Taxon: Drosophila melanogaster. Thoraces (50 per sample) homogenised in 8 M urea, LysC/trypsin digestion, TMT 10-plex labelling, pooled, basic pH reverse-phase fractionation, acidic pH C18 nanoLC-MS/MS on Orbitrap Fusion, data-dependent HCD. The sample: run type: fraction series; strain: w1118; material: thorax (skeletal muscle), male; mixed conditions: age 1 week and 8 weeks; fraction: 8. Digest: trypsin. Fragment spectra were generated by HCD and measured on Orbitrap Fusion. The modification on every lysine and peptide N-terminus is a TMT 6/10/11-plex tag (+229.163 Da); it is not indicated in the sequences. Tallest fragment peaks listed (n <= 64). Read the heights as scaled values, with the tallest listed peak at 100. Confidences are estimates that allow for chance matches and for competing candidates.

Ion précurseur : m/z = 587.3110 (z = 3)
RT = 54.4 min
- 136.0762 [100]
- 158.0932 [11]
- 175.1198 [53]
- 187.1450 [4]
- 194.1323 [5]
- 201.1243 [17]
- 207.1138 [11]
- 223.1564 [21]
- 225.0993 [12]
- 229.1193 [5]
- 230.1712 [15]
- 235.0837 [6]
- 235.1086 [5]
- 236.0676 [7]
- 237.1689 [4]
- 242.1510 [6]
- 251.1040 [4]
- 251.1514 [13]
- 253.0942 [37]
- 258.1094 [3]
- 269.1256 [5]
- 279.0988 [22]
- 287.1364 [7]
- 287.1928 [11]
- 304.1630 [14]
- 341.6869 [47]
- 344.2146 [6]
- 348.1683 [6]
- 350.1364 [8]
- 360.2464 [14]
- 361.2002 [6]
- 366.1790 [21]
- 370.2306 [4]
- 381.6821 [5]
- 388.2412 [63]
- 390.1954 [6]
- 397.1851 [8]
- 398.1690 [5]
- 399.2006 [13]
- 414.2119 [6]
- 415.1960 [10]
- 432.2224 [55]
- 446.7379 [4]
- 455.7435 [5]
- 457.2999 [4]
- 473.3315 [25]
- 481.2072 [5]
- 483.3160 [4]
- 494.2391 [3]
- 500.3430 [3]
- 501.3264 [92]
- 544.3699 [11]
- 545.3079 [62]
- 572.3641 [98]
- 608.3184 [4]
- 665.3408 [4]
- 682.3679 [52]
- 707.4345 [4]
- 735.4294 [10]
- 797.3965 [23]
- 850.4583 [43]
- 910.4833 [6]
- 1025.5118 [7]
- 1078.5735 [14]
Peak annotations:
136.0762 immonium Y
158.0932 y1-NH3
175.1198 y1
201.1243 int DI-CO
207.1138 int AY-CO
223.1564 int HI-CO
225.0993 int DH-CO
229.1193 int DI
230.1712 tag ion
235.1086 int AY
242.1510 int IQ
251.1040 int YD-CO
251.1514 int HI
253.0942 int DH
258.1094 int QE
279.0988 int YD
287.1364 y2-NH3
287.1928 b1
304.1630 y2
341.6869 y5(2+)
350.1364 int AYD
360.2464 a2
366.1790 int IDH
370.2306 b2-H2O
388.2412 b2
390.1954 y6-H2O(2+)
399.2006 y6(2+)
414.2119 y3-H2O
415.1960 y3-NH3
432.2224 y3
446.7379 y7-H2O(2+)
455.7435 y7(2+)
473.3315 a3
481.2072 int DIDH
483.3160 b3-H2O
494.2391 int DHIQ
501.3264 b3
544.3699 a4
545.3079 y4
572.3641 b4
608.3184 b9(2+)
665.3408 y5-NH3
682.3679 y5
707.4345 a5
735.4294 b5
797.3965 y6
850.4583 b6
910.4833 y7
1025.5118 y8
1078.5735 b8
Candidates:
* GTIAYDIDHIQER	99%
PTMs: only the fixed ones
Chemical formula: C74[13C]4H123N20[15N]O25
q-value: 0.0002
Protein: Pyruvate dehydrogenase E1 component subunit alpha (Pdha1, Q7KVX1)
Measured neutral mass: 1758.911 Da